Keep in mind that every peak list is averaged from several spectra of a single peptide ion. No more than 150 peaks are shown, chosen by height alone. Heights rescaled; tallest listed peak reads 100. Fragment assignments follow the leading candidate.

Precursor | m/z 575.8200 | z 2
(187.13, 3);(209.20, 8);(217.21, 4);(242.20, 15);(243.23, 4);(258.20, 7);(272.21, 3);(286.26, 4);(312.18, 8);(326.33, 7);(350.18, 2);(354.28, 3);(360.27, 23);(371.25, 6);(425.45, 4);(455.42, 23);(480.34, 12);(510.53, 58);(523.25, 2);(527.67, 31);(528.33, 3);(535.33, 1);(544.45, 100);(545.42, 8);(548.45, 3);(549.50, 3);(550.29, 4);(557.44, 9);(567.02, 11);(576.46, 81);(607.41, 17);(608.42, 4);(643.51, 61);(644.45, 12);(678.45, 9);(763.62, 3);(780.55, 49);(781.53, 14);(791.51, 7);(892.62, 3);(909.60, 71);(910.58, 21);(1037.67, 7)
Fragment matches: 360.27 = y3+ +GQR | 544.45 = y5+ +AL | 643.51 = y6+ +V | 780.55 = y7+ +H | 909.60 = y8+ +E | 1037.67 = y9+ +Q | 242.20 = b2+ +IQ | 371.25 = b3+ +E | 607.41 = b5+ +HV | 678.45 = b6+ +A | 791.51 = b7+ +L | 286.26 = y2-NH3+ | 892.62 = y8-NH3+ | 510.53 = y9-H2O++ | 354.28 = b3-NH3+ | 480.34 = a4+ | 455.42 = y8++ or y4-H2O+ | 567.02 = precursor-H2O++ | 545.42 = y5+ isotope | 608.42 = b5+ isotope | 644.45 = y6+ isotope | 781.53 = y7+ isotope | 910.58 = y8+ isotope
Call: IQEHVALGQR (0.99)
PTMs: none
Formula: C49H83N17O15
Calculated monoisotopic mass: 1149.6255 Da
Order taken from the database: G8-R10

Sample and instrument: The material is from Zea mays. Which fragmentation method? HCD. Fragment m/z values are accurate only to about 0.5.